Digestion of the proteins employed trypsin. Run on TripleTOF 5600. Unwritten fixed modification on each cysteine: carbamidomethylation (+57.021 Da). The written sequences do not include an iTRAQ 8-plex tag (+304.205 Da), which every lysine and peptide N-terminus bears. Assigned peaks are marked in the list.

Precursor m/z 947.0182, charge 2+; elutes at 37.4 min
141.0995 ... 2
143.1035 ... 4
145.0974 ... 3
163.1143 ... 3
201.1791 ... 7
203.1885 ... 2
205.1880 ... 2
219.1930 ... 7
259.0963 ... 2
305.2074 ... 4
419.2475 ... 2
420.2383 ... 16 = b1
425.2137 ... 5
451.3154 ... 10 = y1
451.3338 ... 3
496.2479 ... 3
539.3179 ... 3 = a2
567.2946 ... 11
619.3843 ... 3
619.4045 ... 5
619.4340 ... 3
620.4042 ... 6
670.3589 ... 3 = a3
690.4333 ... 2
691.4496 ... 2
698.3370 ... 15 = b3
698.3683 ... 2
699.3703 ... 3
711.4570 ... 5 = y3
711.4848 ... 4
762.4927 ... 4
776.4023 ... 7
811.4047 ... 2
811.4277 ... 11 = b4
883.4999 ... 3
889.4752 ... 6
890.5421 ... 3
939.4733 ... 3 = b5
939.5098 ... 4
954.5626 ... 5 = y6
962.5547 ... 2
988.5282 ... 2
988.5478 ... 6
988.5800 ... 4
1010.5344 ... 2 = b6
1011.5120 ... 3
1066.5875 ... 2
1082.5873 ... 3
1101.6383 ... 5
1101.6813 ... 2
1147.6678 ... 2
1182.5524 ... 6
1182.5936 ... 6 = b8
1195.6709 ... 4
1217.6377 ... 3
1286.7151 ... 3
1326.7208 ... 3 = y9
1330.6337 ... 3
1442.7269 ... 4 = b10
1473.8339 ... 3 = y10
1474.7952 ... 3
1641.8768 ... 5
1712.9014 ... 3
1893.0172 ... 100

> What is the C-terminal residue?
That is lysine (K).

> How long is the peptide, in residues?
The peptide has 11 residues.

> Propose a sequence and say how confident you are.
{"DFMIQAGDFIK": "99%"}

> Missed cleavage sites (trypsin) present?
None were missed.